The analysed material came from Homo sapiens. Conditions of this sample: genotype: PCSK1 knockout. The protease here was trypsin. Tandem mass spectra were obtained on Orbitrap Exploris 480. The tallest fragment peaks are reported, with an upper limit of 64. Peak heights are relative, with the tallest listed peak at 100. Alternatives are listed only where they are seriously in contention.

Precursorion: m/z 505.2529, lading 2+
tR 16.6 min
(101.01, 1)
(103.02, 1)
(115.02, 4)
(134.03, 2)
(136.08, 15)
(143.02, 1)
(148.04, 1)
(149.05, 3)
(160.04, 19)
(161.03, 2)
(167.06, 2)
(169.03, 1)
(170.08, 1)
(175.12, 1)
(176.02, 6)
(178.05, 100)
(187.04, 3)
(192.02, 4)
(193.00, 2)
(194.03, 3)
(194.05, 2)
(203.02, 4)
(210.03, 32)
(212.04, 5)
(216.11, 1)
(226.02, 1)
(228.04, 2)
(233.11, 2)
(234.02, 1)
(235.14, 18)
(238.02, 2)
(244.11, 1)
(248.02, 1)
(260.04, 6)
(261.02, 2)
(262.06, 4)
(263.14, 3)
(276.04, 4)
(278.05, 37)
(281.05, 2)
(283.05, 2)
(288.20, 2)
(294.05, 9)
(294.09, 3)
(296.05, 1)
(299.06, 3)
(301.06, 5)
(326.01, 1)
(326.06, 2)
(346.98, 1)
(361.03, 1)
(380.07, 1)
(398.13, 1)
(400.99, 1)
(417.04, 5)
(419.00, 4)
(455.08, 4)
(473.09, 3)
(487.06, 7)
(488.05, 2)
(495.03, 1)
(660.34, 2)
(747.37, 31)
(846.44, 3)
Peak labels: 175.12 (y1 +R); 288.20 (y2 +L); 660.34 (y5 +NEE); 747.37 (y6 +S); 846.44 (y7 +V); 263.14 (b2 +YV); 235.14 (a2); 136.08 (immonium Y)
Top candidate: YVSNEELR [moderate]
Measured neutral mass: 1008.491 Da